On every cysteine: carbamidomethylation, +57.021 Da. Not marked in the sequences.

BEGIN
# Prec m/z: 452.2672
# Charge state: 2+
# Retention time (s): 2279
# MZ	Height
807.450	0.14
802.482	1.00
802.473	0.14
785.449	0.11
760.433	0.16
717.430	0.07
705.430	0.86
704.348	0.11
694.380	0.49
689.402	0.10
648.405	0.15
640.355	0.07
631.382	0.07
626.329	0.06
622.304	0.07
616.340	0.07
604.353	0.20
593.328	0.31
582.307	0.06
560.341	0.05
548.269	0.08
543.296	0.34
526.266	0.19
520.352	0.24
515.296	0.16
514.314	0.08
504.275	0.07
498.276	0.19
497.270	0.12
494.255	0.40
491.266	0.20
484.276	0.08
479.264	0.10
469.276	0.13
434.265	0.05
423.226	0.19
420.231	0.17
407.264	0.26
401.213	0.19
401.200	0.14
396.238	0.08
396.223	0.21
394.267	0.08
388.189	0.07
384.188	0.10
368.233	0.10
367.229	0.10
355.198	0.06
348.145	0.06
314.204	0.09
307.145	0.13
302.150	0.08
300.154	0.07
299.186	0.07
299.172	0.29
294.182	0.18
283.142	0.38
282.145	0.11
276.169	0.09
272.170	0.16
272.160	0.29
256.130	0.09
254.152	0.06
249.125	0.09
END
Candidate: TPGQLFLK (98%)
PTMs: none | Theoretical neutral mass: 902.5226 Da | Precursor mass error: -3.0 ppm | Intensity explained: 42% | Cleavages seen: 5 of 7 | Neutral mass: 902.520 Da | Order not shown by the fragments: F6-K8
Peak annotations:
y3	407.264
y4	520.352
y5	648.405
y6	705.430
y7	802.482
b3	256.130
b4	384.188
b5	497.270
y5-NH3	631.382
y7-NH3	785.449
b5-H2O	479.264
b6-H2O	626.329
a5	469.276
internal PGQ	283.142
internal GQL	299.172
internal PGQL	396.223
internal PGQLF	543.296

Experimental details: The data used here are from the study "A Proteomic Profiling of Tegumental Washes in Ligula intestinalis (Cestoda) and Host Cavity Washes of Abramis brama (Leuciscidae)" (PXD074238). The study characterises the host–parasite interface between Ligula intestinalis plerocercoids and their fish host, the common bream. Proteomes of tegumental washes from the parasite surface and of body cavity washes from infected and uninfected bream were compared, with each sample run in duplicate. Proteins were proteolysed with trypsin. Acquisition was done on timsTOF Pro.